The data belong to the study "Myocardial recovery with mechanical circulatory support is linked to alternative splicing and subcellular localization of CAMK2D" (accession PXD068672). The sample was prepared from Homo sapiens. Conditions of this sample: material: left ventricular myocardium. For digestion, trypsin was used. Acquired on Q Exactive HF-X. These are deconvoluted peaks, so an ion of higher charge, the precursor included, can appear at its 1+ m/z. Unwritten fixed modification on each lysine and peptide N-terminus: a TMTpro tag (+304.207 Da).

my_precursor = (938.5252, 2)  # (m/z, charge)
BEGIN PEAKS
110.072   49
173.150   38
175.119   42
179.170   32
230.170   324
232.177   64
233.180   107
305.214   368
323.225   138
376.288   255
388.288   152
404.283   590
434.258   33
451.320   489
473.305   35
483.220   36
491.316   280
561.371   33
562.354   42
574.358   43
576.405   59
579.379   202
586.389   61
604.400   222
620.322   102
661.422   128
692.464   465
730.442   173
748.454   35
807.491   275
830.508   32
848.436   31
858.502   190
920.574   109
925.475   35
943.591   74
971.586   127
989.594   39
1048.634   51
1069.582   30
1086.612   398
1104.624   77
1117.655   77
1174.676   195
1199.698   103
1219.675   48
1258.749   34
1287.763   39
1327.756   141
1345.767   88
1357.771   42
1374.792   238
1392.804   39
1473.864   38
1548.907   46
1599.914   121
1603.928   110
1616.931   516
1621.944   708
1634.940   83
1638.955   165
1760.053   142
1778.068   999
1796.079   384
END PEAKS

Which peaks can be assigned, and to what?
305.214 is cleaved tag | 376.288 is a_1 | 404.283 is b_1 | 451.320 is y_1 | 473.305 is b_2-H2O | 491.316 is b_2 | 561.371 is y_2-H2O | 562.354 is y_2-NH3 | 576.405 is a_3 | 579.379 is y_2 | 586.389 is b_3-H2O | 604.400 is b_3 | 661.422 is b_4 | 692.464 is y_3 | 730.442 is b_5-H3PO4 | 807.491 is y_4 | 858.502 is b_6-H3PO4 | 920.574 is y_5 | 971.586 is b_7-H3PO4 | 1048.634 is y_6 | 1086.612 is b_8-H3PO4 | 1117.655 is y_7-H3PO4 | 1174.676 is y_8-H3PO4 | 1199.698 is b_9-H3PO4 | 1287.763 is y_9-H3PO4 | 1327.756 is b_10-H3PO4 | 1374.792 is y_10-H3PO4

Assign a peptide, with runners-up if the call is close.
#1 VSLGS[Phospho]QIDLQK 99%

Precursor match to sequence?
The calculated m/z is 938.5255, so the error is -0.3 ppm.

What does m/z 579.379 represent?
m/z 579.379, ion y_2, the last 2 residues (QK), charge 1+.

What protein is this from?
Protein cordon-bleu (COBL, O75128), residues 320 to 330.